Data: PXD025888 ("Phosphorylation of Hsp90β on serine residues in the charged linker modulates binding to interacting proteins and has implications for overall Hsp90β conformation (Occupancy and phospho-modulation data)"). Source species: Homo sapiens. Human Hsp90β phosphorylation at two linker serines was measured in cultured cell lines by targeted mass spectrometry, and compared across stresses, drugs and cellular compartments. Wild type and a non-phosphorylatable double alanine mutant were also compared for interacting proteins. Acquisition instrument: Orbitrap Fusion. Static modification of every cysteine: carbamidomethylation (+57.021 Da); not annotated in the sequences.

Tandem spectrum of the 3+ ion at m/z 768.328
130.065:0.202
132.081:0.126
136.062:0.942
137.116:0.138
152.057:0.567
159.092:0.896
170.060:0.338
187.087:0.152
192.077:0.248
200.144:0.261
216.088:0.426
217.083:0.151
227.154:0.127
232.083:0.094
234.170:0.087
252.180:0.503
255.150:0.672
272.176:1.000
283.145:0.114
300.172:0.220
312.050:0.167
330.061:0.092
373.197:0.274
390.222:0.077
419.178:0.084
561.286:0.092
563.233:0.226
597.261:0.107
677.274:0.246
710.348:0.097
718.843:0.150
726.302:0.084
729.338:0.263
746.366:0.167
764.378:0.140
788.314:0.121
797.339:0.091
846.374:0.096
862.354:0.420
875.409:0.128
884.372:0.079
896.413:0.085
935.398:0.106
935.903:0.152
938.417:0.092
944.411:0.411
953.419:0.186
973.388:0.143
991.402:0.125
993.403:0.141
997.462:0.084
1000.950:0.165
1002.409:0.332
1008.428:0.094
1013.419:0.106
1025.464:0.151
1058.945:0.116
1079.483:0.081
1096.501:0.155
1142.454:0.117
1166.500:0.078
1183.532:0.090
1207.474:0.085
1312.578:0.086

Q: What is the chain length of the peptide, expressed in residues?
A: 21 residues.

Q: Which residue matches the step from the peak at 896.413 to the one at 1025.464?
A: Measured gap 129.051 versus residue mass 129.043: a match to glutamate (E).

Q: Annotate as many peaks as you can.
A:
  252.180 y2 +PK[+8.0142]
  419.178 y3 +S[+79.9663]
  563.233 y5 +GS
  677.274 y6 +N
  862.354 y8 +GQ
  991.402 y9 +E
  1207.474 y11 +SE
  1002.409 y19++
  1058.945 y20++ +L
  300.172 b2 +WL
  896.413 b8
  1025.464 b9 +E
  1096.501 b10 +A
  1183.532 b11 +S
  1312.578 b12 +E
  137.116 y1-H2O
  234.170 y2-H2O
  788.314 y7-NH3
  973.388 y9-H2O
  953.419 y19-H3PO4++
  993.403 y19-H2O++
  764.378 b7-NH3
  1008.428 b9-NH3
  1079.483 b10-NH3
  1166.500 b11-NH3
  272.176 a2
  997.462 a9
  217.083 int. SE
  159.092 immonium W

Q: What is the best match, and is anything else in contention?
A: WLNSGR[+10.0083]GDEASEEGQNGSS[+79.9663]PK[+8.0142] (confidence 0.95)